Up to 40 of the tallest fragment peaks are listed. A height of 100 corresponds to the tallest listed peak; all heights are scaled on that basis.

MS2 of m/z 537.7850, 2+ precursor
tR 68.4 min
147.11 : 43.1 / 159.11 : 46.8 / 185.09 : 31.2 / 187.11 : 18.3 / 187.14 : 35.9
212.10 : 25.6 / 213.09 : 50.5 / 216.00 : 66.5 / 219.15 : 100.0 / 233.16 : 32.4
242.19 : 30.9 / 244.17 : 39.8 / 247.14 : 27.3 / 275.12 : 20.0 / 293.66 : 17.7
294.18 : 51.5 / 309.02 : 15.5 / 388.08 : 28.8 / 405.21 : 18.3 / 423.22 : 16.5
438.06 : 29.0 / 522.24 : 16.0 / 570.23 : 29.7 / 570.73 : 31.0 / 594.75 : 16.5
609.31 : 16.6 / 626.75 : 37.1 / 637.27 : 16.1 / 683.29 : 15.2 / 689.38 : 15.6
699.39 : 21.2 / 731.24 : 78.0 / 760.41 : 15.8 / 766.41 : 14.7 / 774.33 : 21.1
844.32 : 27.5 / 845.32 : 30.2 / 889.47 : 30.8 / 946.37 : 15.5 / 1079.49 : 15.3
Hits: {"VSAVPANM(ox)AAK": "60%"}
Labelled peaks: a2 (159.11), y1 (147.11), b2 (187.11)

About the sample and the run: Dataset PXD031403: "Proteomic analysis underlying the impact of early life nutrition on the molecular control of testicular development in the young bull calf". The biological material was derived from Bos taurus. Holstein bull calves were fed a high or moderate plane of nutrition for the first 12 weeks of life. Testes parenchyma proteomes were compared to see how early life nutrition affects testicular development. Experimental condition: material: testes parenchyma. Digest: trypsin. Spectra were acquired by HCD fragmentation; the instrument was Q Exactive.